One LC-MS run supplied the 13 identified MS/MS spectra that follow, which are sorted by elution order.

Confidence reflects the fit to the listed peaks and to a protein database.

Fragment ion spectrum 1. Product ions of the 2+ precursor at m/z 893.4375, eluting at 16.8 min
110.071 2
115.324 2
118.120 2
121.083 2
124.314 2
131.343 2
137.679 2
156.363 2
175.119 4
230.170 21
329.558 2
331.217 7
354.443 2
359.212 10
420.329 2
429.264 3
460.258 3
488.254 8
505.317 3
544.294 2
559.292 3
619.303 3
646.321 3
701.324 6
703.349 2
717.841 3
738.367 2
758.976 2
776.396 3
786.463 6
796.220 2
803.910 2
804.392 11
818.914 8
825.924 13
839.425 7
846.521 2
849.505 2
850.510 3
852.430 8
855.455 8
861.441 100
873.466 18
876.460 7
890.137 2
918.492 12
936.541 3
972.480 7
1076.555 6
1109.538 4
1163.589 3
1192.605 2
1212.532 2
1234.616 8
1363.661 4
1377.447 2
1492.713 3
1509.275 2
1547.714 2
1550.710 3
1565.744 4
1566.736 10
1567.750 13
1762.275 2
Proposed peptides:
1) (tmt)-EEASGTPAHQM(ox)NLR (very strong, 99%)
Modified residues: a TMT 6/10/11-plex tag on the N-terminus and oxidation on M11
Chemical formula: C70[13C]4H121N22[15N]O26S
Share of listed intensity explained: 54%
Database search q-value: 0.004
Residues whose order the peaks leave open: P7-A8, M11-L13
Peak labels: 175.119 = y1; 359.212 = b1; 488.254 = b2; 559.292 = b3; 646.321 = b4; 703.349 = b5; 804.392 = b6; 972.480 = b8; 1109.538 = b9; 619.303 = b10++; 918.492 = y8-CH4SO; 1076.555 = y10-CH4SO; 1163.589 = y11-CH4SO; 1363.661 = y13-CH4SO; 331.217 = a1; 460.258 = a2; 776.396 = a6; 861.441 = parent-CH4SO++; 110.071 = Imm-H; 230.170 = cleaved tag

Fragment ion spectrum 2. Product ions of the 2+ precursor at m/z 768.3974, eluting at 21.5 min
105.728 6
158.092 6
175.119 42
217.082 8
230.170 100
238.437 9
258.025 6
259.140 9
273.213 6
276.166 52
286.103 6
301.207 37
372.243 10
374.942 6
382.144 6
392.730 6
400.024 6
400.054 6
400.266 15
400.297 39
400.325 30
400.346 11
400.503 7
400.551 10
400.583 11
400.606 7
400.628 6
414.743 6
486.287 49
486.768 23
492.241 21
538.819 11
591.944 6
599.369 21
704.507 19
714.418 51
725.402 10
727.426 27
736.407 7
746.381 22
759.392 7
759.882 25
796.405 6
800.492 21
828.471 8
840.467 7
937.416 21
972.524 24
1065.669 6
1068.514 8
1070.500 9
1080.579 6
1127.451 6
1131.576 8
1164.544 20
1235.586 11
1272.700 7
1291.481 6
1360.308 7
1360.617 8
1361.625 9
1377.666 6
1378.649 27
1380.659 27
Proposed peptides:
1) (tmt)-AANIQTSESETR (very strong, 99%)
Modified residues: a TMT 6/10/11-plex tag on the N-terminus
Chemical formula: C59[13C]4H107N18[15N]O25
Share of listed intensity explained: 47%
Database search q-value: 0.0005
Residues whose order the peaks leave open: S7-E8
Peak labels: 175.119 = y1; 276.166 = y2; 492.241 = y4; 937.416 = y8; 1164.544 = y10; 1235.586 = y11; 301.207 = b1; 372.243 = b2; 486.287 = b3; 599.369 = b4; 727.426 = b5; 828.471 = b6; 1131.576 = b9; 158.092 = y1-NH3; 259.140 = y2-NH3; 273.213 = a1; 759.392 = parent-H2O++; 759.882 = parent-NH3++; 230.170 = cleaved tag

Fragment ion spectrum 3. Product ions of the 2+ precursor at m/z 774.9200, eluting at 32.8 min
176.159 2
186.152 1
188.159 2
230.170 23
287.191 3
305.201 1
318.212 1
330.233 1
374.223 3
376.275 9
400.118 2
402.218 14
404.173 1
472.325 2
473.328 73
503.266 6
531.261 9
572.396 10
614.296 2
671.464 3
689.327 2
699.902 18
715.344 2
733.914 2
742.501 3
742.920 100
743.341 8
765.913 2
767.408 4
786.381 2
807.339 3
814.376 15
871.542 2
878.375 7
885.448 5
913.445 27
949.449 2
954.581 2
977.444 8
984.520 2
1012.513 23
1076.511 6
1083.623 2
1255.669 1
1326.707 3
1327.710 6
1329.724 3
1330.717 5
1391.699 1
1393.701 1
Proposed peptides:
1) (tmt)-GDEM(ox)EAVVPK(tmt) (very strong, 99%)
Modified residues: a TMT 6/10/11-plex tag on the N-terminus, oxidation on M4 and a TMT 6/10/11-plex tag on K10
Chemical formula: C61[13C]8H115N13[15N]2O22S
Share of listed intensity explained: 83%
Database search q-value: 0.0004
Residues whose order the peaks leave open: none
Peak labels: 376.275 = y1; 473.328 = y2; 572.396 = y3; 671.464 = y4; 742.501 = y5; 871.542 = y6; 287.191 = b1; 402.218 = b2; 531.261 = b3; 807.339 = b5; 878.375 = b6; 977.444 = b7; 1076.511 = b8; 954.581 = y7-CH4SO; 1083.623 = y8-CH4SO; 614.296 = b4-CH4SO; 743.341 = b5-CH4SO; 814.376 = b6-CH4SO; 913.445 = b7-CH4SO; 1012.513 = b8-CH4SO; 374.223 = a2; 503.266 = a3; 949.449 = a7; 742.920 = parent-CH4SO++; 765.913 = parent-H2O++; 230.170 = cleaved tag

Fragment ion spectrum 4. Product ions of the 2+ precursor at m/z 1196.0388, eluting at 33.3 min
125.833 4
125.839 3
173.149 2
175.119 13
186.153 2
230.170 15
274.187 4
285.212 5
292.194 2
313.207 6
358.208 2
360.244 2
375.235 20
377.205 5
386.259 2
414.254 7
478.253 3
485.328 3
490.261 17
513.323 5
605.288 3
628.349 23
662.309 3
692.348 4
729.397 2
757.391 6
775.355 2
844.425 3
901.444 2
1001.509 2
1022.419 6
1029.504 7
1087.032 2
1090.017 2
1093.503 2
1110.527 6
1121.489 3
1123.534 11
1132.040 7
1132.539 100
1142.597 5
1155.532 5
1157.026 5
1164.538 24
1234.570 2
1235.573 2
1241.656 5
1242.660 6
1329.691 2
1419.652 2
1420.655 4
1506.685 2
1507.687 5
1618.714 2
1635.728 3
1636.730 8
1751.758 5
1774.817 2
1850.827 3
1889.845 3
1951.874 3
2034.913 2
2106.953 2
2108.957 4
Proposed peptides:
1) (tmt)-M(ox)TVDESGQLVSC(cam)SM(ox)DDTVR (very strong, 99%)
Modified residues: a TMT 6/10/11-plex tag on the N-terminus, oxidation on M1, carbamidomethylation on C12 and oxidation on M14
Chemical formula: C91[13C]4H160N25[15N]O39S3
Share of listed intensity explained: 42%
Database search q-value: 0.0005
Residues whose order the peaks leave open: V3-D4, E5-Q8, L9-M14
Peak labels: 175.119 = y1; 274.187 = y2; 375.235 = y3; 490.261 = y4; 605.288 = y5; 377.205 = b1; 478.253 = b2; 692.348 = b4; 1093.503 = b8; 358.208 = y3-NH3; 775.355 = y7-CH4SO; 1022.419 = y9-CH4SO; 1121.489 = y10-CH4SO; 1234.570 = y11-CH4SO; 1419.652 = y13-CH4SO; 1506.685 = y14-CH4SO; 1635.728 = y15-CH4SO; 414.254 = b2-CH4SO; 513.323 = b3-CH4SO; 628.349 = b4-CH4SO; 757.391 = b5-CH4SO; 844.425 = b6-CH4SO; 901.444 = b7-CH4SO; 1029.504 = b8-CH4SO; 1241.656 = b10-CH4SO; 230.170 = cleaved tag; 1235.573 = y11-CH4SO isotope; 1242.660 = b10-CH4SO isotope; 1420.655 = y13-CH4SO isotope

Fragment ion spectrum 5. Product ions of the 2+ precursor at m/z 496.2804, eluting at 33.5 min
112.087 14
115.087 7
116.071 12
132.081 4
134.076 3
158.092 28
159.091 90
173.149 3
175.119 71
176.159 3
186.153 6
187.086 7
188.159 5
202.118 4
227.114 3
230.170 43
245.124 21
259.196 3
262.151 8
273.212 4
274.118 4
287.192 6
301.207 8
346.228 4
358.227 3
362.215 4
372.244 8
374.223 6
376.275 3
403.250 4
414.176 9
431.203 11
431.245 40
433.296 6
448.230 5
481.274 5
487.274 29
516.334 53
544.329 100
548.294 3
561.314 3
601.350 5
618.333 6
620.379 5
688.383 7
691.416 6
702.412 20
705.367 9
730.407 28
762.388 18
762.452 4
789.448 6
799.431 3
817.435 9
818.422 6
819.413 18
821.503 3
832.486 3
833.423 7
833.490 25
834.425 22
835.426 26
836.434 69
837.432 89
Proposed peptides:
1) (tmt)-GSGLWSR (very strong, 99%)
Modified residues: a TMT 6/10/11-plex tag on the N-terminus
Chemical formula: C41[13C]4H71N12[15N]O12
Share of listed intensity explained: 60%
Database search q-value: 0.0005
Residues whose order the peaks leave open: none
Peak labels: 175.119 = y1; 262.151 = y2; 448.230 = y3; 561.314 = y4; 618.333 = y5; 705.367 = y6; 287.192 = b1; 374.223 = b2; 431.245 = b3; 544.329 = b4; 730.407 = b5; 817.435 = b6; 158.092 = y1-NH3; 245.124 = y2-NH3; 431.203 = y3-NH3; 799.431 = b6-H2O; 259.196 = a1; 346.228 = a2; 403.250 = a3; 516.334 = a4; 702.412 = a5; 789.448 = a6; 487.274 = parent-H2O++; 274.118 = int WS; 112.087 = Imm-R-NH3; 159.091 = Imm-W; 230.170 = cleaved tag

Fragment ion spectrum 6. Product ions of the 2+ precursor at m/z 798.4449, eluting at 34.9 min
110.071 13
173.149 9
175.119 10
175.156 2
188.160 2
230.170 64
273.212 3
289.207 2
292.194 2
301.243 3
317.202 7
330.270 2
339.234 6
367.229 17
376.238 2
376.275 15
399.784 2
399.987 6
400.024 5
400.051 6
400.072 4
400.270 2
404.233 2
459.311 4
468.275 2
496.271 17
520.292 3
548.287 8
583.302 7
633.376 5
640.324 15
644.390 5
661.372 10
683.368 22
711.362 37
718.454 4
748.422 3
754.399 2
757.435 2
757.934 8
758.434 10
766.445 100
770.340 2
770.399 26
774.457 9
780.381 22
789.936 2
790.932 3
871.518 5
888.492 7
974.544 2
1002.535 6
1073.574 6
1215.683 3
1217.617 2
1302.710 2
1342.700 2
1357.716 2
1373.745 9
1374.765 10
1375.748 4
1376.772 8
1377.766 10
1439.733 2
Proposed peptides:
1) (tmt)-SSGSLLNNAM(ox)K(tmt) (strong, 90%)
Modified residues: a TMT 6/10/11-plex tag on the N-terminus, oxidation on M10 and a TMT 6/10/11-plex tag on K11
Chemical formula: C61[13C]8H120N16[15N]2O22S
Share of listed intensity explained: 47%
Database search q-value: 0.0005
Residues whose order the peaks leave open: G3-S4
Peak labels: 376.275 = y1; 317.202 = b1; 404.233 = b2; 548.287 = b4; 661.372 = b5; 774.457 = b6; 888.492 = b7; 1002.535 = b8; 1073.574 = b9; 459.311 = y2-CH4SO; 644.390 = y4-CH4SO; 758.434 = y5-CH4SO; 871.518 = y6-CH4SO; 1215.683 = y10-CH4SO; 289.207 = a1; 376.238 = a2; 520.292 = a4; 633.376 = a5; 974.544 = a8; 766.445 = parent-CH4SO++; 789.936 = parent-NH3++; 230.170 = cleaved tag

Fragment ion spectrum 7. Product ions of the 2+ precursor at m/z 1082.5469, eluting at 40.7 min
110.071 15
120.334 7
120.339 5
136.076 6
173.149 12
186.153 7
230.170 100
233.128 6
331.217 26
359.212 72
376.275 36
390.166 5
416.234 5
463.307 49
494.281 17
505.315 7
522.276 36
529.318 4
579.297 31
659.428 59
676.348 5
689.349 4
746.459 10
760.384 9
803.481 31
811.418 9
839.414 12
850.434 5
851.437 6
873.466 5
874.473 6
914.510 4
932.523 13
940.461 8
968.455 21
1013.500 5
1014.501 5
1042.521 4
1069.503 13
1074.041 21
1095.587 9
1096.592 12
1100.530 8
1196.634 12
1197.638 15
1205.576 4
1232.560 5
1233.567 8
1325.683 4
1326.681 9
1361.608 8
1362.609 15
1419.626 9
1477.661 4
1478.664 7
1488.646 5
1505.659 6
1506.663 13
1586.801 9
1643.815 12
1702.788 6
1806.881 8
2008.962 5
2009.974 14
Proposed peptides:
1) (tmt)-EYGPYETYEGSPVSK(tmt) (very strong, 99%)
Modified residues: a TMT 6/10/11-plex tag on the N-terminus and a TMT 6/10/11-plex tag on K15
Chemical formula: C93[13C]8H148N18[15N]2O32
Share of listed intensity explained: 73%
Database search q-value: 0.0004
Residues whose order the peaks leave open: P12-V13
Peak labels: 376.275 = y1; 463.307 = y2; 659.428 = y4; 746.459 = y5; 803.481 = y6; 932.523 = y7; 1095.587 = y8; 1196.634 = y9; 1325.683 = y10; 359.212 = b1; 522.276 = b2; 579.297 = b3; 676.348 = b4; 839.414 = b5; 968.455 = b6; 1069.503 = b7; 1232.560 = b8; 1361.608 = b9; 1505.659 = b11; 914.510 = y7-H2O; 331.217 = a1; 494.281 = a2; 811.418 = a5; 940.461 = a6; 1477.661 = a11; 1074.041 = parent-NH3++; 390.166 = int PYE; 136.076 = Imm-Y; 230.170 = cleaved tag; 1096.592 = y8 isotope; 1197.638 = y9 isotope; 1478.664 = a11 isotope

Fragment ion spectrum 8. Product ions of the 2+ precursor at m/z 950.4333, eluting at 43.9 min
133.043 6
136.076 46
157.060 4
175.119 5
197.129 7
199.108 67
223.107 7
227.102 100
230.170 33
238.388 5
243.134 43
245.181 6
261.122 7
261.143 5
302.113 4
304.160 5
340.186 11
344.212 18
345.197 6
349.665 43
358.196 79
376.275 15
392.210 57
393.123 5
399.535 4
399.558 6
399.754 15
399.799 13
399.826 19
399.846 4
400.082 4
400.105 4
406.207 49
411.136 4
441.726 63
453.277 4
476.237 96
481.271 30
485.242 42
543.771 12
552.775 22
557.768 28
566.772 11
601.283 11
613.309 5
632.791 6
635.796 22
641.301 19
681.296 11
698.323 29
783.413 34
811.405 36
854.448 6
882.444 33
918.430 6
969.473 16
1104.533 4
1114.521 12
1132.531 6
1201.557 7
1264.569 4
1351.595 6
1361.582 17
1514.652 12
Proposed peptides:
1) (tmt)-NHC(cam)GIASYC(cam)SYPEI (very strong, 99%)
Modified residues: a TMT 6/10/11-plex tag on the N-terminus, carbamidomethylation on C3 and carbamidomethylation on C9
Chemical formula: C79[13C]4H123N20[15N]O26S2
Share of listed intensity explained: 65%
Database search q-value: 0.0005
Residues whose order the peaks leave open: C9-Y11, E13-I14
Peak labels: 261.143 = y2; 358.196 = y3; 344.212 = b1; 481.271 = b2; 641.301 = b3; 698.323 = b4; 811.405 = b5; 882.444 = b6; 969.473 = b7; 485.242 = b7++; 1132.531 = b8; 566.772 = b8++; 243.134 = y2-H2O; 340.186 = y3-H2O; 681.296 = b4-NH3; 476.237 = b7-H2O++; 1114.521 = b8-H2O; 557.768 = b8-H2O++; 1361.582 = b10-H2O; 453.277 = a2; 613.309 = a3; 783.413 = a5; 854.448 = a6; 199.108 = int PE-CO; 227.102 = int PE; 261.122 = int YP; 133.043 = Imm-C(cam); 136.076 = Imm-Y; 230.170 = cleaved tag

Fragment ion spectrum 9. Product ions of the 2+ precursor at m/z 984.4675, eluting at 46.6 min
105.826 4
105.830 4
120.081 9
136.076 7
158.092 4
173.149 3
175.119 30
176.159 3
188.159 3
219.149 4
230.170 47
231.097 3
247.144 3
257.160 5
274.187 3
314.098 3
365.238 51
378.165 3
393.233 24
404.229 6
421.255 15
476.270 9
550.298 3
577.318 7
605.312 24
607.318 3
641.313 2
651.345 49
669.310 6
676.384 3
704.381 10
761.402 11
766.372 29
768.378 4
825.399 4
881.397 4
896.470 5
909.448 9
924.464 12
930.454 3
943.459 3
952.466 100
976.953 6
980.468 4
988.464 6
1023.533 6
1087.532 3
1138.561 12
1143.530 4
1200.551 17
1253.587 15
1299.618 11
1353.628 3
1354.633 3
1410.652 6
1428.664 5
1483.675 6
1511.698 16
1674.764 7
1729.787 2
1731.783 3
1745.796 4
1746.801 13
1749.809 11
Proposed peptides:
1) (tmt)-YM(ox)EVGYVDDTEFVR (very strong, 99%)
Modified residues: a TMT 6/10/11-plex tag on the N-terminus and oxidation on M2
Chemical formula: C85[13C]4H131N18[15N]O29S
Share of listed intensity explained: 85%
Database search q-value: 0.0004
Residues whose order the peaks leave open: none
Peak labels: 175.119 = y1; 274.187 = y2; 421.255 = y3; 550.298 = y4; 651.345 = y5; 766.372 = y6; 881.397 = y7; 980.468 = y8; 1143.530 = y9; 1200.551 = y10; 1299.618 = y11; 1428.664 = y12; 393.233 = b1; 669.310 = b3; 768.378 = b4; 825.399 = b5; 988.464 = b6; 1087.532 = b7; 158.092 = y1-NH3; 257.160 = y2-NH3; 404.229 = y3-NH3; 1410.652 = y12-H2O; 1511.698 = y13-CH4SO; 476.270 = b2-CH4SO; 605.312 = b3-CH4SO; 704.381 = b4-CH4SO; 761.402 = b5-CH4SO; 924.464 = b6-CH4SO; 1023.533 = b7-CH4SO; 1138.561 = b8-CH4SO; 1253.587 = b9-CH4SO; 1354.633 = b10-CH4SO; 1483.675 = b11-CH4SO; 365.238 = a1; 641.313 = a3; 952.466 = parent-CH4SO++; 219.149 = int FV-CO; 231.097 = int TE; 247.144 = int FV; 378.165 = int YVD; 120.081 = Imm-F; 136.076 = Imm-Y; 230.170 = cleaved tag

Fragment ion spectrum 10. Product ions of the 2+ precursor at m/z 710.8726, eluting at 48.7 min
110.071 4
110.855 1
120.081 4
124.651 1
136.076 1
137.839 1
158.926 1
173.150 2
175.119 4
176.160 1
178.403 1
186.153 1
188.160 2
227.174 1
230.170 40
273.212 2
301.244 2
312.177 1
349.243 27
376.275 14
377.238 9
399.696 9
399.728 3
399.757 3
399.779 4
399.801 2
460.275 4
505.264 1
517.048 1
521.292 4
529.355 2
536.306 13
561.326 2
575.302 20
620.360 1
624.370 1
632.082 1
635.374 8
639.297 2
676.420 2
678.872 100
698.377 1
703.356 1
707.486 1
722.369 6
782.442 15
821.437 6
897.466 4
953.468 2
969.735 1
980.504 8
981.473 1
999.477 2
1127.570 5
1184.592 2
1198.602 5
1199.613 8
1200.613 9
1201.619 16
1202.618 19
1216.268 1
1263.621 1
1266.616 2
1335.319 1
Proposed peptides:
1) (tmt)-FM(ox)DFVC(cam)K(tmt) (very strong, 99%)
Modified residues: a TMT 6/10/11-plex tag on the N-terminus, oxidation on M2, carbamidomethylation on C6 and a TMT 6/10/11-plex tag on K7
Chemical formula: C59[13C]8H103N11[15N]2O16S2
Share of listed intensity explained: 66%
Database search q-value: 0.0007
Residues whose order the peaks leave open: none
Peak labels: 376.275 = y1; 536.306 = y2; 635.374 = y3; 782.442 = y4; 897.466 = y5; 377.238 = b1; 639.297 = b3; 980.504 = y6-CH4SO; 460.275 = b2-CH4SO; 575.302 = b3-CH4SO; 722.369 = b4-CH4SO; 821.437 = b5-CH4SO; 981.473 = b6-CH4SO; 349.243 = a1; 678.872 = parent-CH4SO++; 120.081 = Imm-F; 230.170 = cleaved tag

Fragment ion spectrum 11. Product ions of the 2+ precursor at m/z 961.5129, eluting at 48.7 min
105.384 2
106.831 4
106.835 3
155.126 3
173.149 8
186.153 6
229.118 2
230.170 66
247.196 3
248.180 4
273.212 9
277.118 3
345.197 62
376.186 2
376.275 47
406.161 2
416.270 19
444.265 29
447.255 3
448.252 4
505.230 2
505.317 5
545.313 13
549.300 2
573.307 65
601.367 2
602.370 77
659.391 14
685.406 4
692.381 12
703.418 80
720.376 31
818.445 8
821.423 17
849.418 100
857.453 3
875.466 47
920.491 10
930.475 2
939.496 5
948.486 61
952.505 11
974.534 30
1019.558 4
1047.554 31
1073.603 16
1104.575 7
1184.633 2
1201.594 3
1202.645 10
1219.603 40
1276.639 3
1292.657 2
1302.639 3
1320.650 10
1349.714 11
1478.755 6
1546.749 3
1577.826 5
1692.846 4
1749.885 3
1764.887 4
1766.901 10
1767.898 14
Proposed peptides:
1) (tmt)-DVEFEVVGDTPEK(tmt) (very strong, 99%)
Modified residues: a TMT 6/10/11-plex tag on the N-terminus and a TMT 6/10/11-plex tag on K13
Chemical formula: C80[13C]8H138N16[15N]2O29
Share of listed intensity explained: 90%
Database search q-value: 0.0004
Residues whose order the peaks leave open: none
Peak labels: 376.275 = y1; 505.317 = y2; 602.370 = y3; 703.418 = y4; 818.445 = y5; 875.466 = y6; 974.534 = y7; 1073.603 = y8; 1202.645 = y9; 1349.714 = y10; 1478.755 = y11; 1577.826 = y12; 345.197 = b1; 444.265 = b2; 573.307 = b3; 720.376 = b4; 849.418 = b5; 948.486 = b6; 1047.554 = b7; 1104.575 = b8; 1219.603 = b9; 1320.650 = b10; 1546.749 = b12; 685.406 = y4-H2O; 857.453 = y6-H2O; 1184.633 = y9-H2O; 930.475 = b6-H2O; 1201.594 = b9-H2O; 1302.639 = b10-H2O; 416.270 = a2; 545.313 = a3; 692.381 = a4; 821.423 = a5; 920.491 = a6; 1019.558 = a7; 1292.657 = a10; 952.505 = parent-H2O++; 229.118 = int VE; 277.118 = int EF; 376.186 = int VEF; 406.161 = int EFE; 505.230 = int VEFE; 230.170 = cleaved tag

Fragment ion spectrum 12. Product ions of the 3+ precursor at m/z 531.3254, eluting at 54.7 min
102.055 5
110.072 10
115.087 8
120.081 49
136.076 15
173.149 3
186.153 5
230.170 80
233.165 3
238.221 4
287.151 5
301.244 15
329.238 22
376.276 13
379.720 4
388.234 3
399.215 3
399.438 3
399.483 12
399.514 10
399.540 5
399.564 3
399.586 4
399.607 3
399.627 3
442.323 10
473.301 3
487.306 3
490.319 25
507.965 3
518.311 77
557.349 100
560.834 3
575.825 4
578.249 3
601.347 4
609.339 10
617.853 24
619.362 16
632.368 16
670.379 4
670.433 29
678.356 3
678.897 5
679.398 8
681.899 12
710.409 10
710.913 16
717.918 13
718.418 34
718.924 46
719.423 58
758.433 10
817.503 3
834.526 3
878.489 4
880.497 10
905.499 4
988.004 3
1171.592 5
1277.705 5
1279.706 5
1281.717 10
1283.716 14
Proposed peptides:
1) (tmt)-VLDIFRENK(tmt) (very strong, 99%)
Modified residues: a TMT 6/10/11-plex tag on the N-terminus and a TMT 6/10/11-plex tag on K9
Chemical formula: C67[13C]8H124N16[15N]2O19
Share of listed intensity explained: 54%
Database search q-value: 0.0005
Residues whose order the peaks leave open: none
Peak labels: 376.276 = y1; 490.319 = y2; 619.362 = y3; 388.234 = y4++; 518.311 = y6++; 575.825 = y7++; 632.368 = y8++; 329.238 = b1; 442.323 = b2; 557.349 = b3; 670.433 = b4; 817.503 = b5; 487.306 = b6++; 601.347 = y3-H2O; 758.433 = y4-NH3; 379.720 = y4-NH3++; 905.499 = y5-NH3; 301.244 = a1; 102.055 = Imm-E; 120.081 = Imm-F; 230.170 = cleaved tag

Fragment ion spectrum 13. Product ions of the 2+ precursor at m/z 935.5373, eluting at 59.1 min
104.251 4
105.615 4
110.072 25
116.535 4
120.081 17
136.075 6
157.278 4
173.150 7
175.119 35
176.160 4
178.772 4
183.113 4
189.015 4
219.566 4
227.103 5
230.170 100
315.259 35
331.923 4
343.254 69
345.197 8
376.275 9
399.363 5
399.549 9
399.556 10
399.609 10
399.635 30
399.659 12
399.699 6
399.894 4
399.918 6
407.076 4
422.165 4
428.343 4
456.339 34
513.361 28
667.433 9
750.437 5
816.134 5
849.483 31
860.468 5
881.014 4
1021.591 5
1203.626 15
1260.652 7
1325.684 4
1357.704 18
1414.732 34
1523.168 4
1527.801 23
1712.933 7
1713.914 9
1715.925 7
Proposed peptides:
1) (tmt)-LLGPGPAADFLVSVER (strong, 90%)
Modified residues: a TMT 6/10/11-plex tag on the N-terminus
Chemical formula: C83[13C]4H141N20[15N]O24
Share of listed intensity explained: 65%
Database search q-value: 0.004
Residues whose order the peaks leave open: P6-D9, F10-E15
Peak labels: 175.119 = y1; 849.483 = y7; 1203.626 = y11; 1260.652 = y12; 1357.704 = y13; 1414.732 = y14; 1527.801 = y15; 343.254 = b1; 456.339 = b2; 513.361 = b3; 667.433 = b5; 1021.591 = b9; 315.259 = a1; 428.343 = a2; 120.081 = Imm-F; 230.170 = cleaved tag

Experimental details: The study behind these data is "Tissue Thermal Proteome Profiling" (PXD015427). The sample analysed here came from Rattus norvegicus. Protease for the digest: trypsin. Fragmentation: HCD; instrument: Q Exactive.